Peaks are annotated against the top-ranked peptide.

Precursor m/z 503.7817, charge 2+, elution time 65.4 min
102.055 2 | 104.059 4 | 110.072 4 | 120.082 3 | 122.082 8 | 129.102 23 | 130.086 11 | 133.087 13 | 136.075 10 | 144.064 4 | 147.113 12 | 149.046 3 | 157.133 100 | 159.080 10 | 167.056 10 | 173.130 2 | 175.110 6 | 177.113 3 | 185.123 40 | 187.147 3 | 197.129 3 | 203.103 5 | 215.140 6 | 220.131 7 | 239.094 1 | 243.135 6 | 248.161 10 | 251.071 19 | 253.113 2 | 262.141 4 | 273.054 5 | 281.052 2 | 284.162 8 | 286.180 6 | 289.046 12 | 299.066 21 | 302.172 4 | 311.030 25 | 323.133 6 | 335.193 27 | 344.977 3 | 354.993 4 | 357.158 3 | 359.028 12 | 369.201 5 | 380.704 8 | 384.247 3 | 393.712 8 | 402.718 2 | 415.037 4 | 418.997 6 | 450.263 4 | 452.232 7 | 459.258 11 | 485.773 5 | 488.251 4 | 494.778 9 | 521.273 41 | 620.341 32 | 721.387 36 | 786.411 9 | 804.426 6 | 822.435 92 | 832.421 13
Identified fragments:
ion	m/z
y1+ +K	147.113
y2+ +T	248.161
y3+ +S	335.193
y4+ +W	521.273
y5+ +V	620.341
y6+ +T	721.387
y7+ +T	822.435
b3+ +ALT	286.180
y1-H2O+	129.102
y1-NH3+	130.086
y7-H2O+	804.426
y7-H2O++	402.718
y8-H2O++	459.258
a2+	157.133
prec-H2O++	494.778
internal TT-CO	175.110
internal LT-H2O	197.129
internal TT	203.103
internal LT	215.140
internal TTV-H2O	284.162
internal TTV	302.172
internal TTVW	488.251
Candidate: ALTTVWSTK, 99%
Mods: none
Molecular formula: C46H75N11O14
Calculated mass: 1005.5495 Da
Error: -0.6 ppm
Intensity explained: 59%
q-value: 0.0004
Order not fixed by the main ion series: A1-L2

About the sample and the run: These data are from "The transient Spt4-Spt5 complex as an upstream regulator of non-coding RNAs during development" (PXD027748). Sample species: Paramecium tetraurelia. Sample details: material: whole-cell extract; time: beginning of sexual cycle (meiosis); medium: WGP medium, then starved; extract: anti-FLAG immunoprecipitate. The proteins had been digested by trypsin. Spectrometer: Q Exactive.